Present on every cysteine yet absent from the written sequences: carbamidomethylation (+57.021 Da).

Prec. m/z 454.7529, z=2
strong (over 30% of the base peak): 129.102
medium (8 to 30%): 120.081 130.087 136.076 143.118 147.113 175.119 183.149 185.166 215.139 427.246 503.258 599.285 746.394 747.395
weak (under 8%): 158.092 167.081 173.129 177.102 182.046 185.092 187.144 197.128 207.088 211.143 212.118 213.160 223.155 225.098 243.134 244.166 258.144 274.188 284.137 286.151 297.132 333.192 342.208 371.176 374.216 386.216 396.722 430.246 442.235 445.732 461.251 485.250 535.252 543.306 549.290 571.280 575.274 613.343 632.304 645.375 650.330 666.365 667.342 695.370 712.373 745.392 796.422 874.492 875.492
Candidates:
  ELVHPWK (fairly high, 90%)
PTMs: none
Chemical formula: C44H65N11O10
Theoretical neutral mass: 907.4916 Da
Error: -0.4 ppm
Matched intensity: 32%
Cleavages seen: 4 of 6
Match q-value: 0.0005
Order not fixed by the main ion series: E1-L2, V3-H4
Ions assigned: 129.102 = y1-H2O, 147.113 = y1, 130.087 = y1-NH3, 215.139 = a2, 430.246 = y3, 549.290 = y4-H2O, 243.134 = b2, 333.192 = y2, 461.251 = b4-H2O

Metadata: The sample: organism: Metallosphaera javensis; material: whole cells; treatment: none (host monoculture). Digestion enzyme: trypsin. Run on Orbitrap Exploris 480, fragmented with HCD.